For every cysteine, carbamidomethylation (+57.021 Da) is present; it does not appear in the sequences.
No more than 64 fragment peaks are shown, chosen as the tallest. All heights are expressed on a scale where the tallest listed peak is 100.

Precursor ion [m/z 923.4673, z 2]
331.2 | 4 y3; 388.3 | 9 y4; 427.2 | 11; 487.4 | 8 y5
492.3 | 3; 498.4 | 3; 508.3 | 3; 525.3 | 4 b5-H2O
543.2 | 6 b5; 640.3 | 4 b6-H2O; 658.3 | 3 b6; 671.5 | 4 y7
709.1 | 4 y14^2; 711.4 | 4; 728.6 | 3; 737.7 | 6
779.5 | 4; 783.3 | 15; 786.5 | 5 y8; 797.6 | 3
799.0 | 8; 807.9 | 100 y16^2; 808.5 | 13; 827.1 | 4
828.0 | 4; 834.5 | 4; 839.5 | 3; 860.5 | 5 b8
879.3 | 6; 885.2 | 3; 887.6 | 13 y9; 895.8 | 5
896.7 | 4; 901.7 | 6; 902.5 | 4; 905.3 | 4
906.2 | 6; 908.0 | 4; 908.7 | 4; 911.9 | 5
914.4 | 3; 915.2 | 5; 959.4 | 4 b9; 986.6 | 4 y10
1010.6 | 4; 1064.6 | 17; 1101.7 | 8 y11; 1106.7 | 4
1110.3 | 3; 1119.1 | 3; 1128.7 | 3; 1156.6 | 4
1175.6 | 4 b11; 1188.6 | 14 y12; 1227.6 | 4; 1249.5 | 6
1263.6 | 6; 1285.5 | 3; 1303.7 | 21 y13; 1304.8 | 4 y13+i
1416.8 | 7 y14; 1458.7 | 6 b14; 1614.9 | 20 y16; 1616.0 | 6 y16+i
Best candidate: CAPTLDSDVTDALVGALK
Estimated probability: 0.99
Other candidates: nothing close
Chemical formula: C78H132N20O29S | Calculated monoisotopic mass: 1844.9190 Da | Error: +0.6 ppm | Matched intensity: 56% | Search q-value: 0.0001 | Protein match: Dihydrolipoyl dehydrogenase (Q04933) | Protein's organism: Trypanosoma brucei

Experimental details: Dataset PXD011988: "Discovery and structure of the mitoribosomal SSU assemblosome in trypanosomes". Species of origin: Trypanosoma brucei brucei TREU927. Cleaved with trypsin. The mass spectrometer was LTQ Orbitrap Elite. MS2 resolution: low (0.5 m/z tolerance).